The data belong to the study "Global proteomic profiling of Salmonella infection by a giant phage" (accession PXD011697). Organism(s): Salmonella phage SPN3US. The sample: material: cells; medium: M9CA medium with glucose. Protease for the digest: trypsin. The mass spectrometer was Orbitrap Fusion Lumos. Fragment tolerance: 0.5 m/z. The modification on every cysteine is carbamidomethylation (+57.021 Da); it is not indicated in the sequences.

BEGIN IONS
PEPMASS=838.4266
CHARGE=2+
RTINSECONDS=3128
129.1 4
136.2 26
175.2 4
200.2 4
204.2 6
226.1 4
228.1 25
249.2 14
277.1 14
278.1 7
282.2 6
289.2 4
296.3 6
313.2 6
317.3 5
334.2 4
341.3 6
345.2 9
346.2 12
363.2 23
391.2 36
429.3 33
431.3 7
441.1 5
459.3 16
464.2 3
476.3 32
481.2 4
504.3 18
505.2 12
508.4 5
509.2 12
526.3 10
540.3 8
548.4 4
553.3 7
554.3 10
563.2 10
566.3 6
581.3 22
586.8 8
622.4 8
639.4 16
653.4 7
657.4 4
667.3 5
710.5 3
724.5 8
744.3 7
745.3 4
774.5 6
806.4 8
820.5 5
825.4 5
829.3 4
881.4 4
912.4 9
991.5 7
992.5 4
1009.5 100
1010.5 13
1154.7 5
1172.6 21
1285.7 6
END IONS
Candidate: GGIYLYPSTASHPQGK (99%)
Modified residues: none | Formula: C76H114N20O23 | Monoisotopic mass: 1674.8366 Da | Explained intensity: 60% | Bonds covered: 11 of 15 | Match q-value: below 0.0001
Fragment assignments: 204.2 y2; 429.3 y4; 566.3 y5; 653.4 y6; 724.5 y7; 825.4 y8; 912.4 y9; 1009.5 y10; 1172.6 y11; 586.8 y11(2+); 1285.7 y12; 228.1 b3; 391.2 b4; 504.3 b5; 667.3 b6; 129.1 y1-18; 548.4 y5-18; 991.5 y10-18; 1154.7 y11-18; 200.2 a3; 363.2 a4; 476.3 a5; 639.4 a6; 136.2 immonium Y; 1010.5 y10 iso1